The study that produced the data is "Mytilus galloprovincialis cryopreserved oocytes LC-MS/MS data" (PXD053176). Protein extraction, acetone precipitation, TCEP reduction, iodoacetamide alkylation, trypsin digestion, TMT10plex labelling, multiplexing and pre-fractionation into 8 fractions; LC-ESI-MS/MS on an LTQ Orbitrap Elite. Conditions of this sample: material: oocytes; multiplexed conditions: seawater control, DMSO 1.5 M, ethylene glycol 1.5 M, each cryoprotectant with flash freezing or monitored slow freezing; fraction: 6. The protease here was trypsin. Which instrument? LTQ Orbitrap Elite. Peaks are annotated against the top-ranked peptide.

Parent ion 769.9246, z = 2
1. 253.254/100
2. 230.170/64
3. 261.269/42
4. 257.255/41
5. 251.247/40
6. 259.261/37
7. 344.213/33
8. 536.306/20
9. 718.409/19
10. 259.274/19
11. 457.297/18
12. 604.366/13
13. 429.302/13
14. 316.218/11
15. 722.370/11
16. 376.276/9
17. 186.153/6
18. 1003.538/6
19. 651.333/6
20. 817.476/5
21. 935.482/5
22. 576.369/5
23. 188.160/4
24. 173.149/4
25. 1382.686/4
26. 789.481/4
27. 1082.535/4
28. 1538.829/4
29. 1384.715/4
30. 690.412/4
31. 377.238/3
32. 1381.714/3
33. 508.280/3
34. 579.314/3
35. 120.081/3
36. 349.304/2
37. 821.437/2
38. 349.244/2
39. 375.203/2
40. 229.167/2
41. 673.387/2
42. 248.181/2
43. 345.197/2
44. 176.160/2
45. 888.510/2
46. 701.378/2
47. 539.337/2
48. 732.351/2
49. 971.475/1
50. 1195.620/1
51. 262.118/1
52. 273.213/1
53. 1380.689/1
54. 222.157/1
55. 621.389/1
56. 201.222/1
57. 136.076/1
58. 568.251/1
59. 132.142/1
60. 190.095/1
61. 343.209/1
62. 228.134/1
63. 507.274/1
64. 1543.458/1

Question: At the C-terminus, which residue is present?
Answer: That is lysine (K).

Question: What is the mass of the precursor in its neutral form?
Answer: Using (m/z − 1.00728) × 2, the mass is 1537.835 Da.

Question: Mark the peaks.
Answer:
Imm-F 120.081
tag ion 230.170
a1 316.218
b1 344.213
LFN internal 375.203
y1 376.276
a2 429.302
b2 457.297
y2 536.306
a3 576.369
b3 604.366
y3 651.333
a4 690.412
b4-NH3 701.378
b4 718.409
y4 722.370
a5 789.481
b5 817.476
y5 821.437
b6 888.510
y6 935.482
b7 1003.538

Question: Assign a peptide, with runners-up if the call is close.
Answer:
  (tmt)-NLFNVADC(cam)K(tmt): confident